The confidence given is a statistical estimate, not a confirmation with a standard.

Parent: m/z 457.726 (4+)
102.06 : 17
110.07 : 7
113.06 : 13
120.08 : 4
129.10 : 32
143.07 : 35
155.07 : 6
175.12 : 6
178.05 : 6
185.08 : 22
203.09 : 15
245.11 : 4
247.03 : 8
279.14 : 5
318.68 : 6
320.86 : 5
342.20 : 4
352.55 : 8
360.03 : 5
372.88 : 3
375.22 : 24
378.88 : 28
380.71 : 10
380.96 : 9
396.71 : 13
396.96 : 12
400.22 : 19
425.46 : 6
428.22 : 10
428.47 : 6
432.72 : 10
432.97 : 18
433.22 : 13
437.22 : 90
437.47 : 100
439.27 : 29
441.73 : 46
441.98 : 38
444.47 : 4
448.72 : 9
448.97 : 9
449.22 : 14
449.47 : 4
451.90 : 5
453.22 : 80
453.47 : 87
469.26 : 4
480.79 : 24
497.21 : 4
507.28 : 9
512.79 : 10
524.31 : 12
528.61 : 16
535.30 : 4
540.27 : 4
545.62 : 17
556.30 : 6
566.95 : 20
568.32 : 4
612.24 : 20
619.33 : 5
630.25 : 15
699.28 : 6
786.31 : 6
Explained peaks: 175.12: y1 +R | 318.68: y5++ | 375.22: y6++ +L | 439.27: y7++ +K | 512.79: y8++ +M[Oxidation] | 342.20: y8+++ | 556.30: y9++ +S | 400.22: y10+++ +S | 528.61: y13+++ +NRD | 396.71: y13++++ | 566.95: y14+++ +D | 425.46: y14++++ | 630.25: b5 | 619.33: y5-NH3 | 480.79: y8-CH4SO++ | 524.31: y9-CH4SO++ | 497.21: b4-H2O | 612.24: b5-H2O | 786.31: b7-H2O | 102.06: a1 | 441.73: p-CH4SO++++ | 453.22: p-H2O++++ | 453.47: p-NH3++++ | 120.08: F immonium | 396.96: y13++++ 13C | 441.98: p-CH4SO++++ 13C
First choice: EDNRDSSM[Oxidation]KLSFRAR, confident, 99%
Calculated mass: 1826.8693 Da
Matched intensity: 49%
Backbone bonds with an ion: 9 of 14
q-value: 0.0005
Protein match: Chromogranin-A (CHGA, P10645)
Stretches of unproven order: N3-D5, S11-A14

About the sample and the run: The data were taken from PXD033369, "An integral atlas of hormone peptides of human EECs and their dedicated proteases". The biological material was derived from Homo sapiens. Experimental condition: genotype: wild type. Measurement was carried out with no protease digestion. Spectra were acquired on Orbitrap Exploris 480.